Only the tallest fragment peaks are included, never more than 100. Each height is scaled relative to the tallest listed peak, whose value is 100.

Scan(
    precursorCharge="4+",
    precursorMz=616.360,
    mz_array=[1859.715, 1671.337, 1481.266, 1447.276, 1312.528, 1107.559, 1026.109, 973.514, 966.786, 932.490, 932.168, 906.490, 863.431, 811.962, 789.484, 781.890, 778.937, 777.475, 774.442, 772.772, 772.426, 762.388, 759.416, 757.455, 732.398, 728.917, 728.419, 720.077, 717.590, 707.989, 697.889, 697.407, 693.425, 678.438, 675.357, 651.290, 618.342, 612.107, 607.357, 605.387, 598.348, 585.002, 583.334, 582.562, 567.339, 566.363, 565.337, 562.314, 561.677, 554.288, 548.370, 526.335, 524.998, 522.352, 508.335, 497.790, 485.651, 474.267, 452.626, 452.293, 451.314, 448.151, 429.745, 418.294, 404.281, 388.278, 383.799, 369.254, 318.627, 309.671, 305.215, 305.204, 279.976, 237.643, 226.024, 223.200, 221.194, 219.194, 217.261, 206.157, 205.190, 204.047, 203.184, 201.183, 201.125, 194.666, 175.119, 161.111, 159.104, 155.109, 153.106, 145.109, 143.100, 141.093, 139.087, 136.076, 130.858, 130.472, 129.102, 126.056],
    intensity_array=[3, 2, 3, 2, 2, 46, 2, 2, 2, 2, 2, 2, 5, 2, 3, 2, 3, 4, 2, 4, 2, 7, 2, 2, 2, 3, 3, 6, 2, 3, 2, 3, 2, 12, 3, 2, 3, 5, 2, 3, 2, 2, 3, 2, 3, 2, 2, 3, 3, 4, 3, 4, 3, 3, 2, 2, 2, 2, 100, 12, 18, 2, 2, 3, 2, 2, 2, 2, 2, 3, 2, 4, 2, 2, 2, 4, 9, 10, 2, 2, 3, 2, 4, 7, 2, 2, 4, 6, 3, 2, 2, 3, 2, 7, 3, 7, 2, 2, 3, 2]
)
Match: [iTRAQ8plex]-K[iTRAQ8plex]K[iTRAQ8plex]ADPFTSGPFQAR (high, 99%)
Modified residues: an iTRAQ 8-plex tag on the N-terminus, an iTRAQ 8-plex tag on K1 and an iTRAQ 8-plex tag on K2 | Formula: C91[13C]21H180N29[15N]3O29 | Explained intensity: 42% | Order taken from the database: K2-D4, P5-F6, P10-A13
Labelled peaks:
m/z 452.626: b4 3+
m/z 1107.559: y10
m/z 678.438: b4 2+
m/z 762.388: y7
m/z 863.431: y8
m/z 612.107: precursor-NH3 4+
m/z 554.288: y10 2+
m/z 175.119: y1
m/z 309.671: y5 2+
m/z 618.342: y5
m/z 675.357: y6
m/z 369.254: b1 2+
m/z 305.215: cleaved tag

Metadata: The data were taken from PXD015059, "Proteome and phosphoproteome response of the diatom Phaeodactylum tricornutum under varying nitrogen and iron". Species sampled: Phaeodactylum tricornutum. Experimental condition: material: cells; fraction: fraction 1. Instrument | LTQ Orbitrap Velos.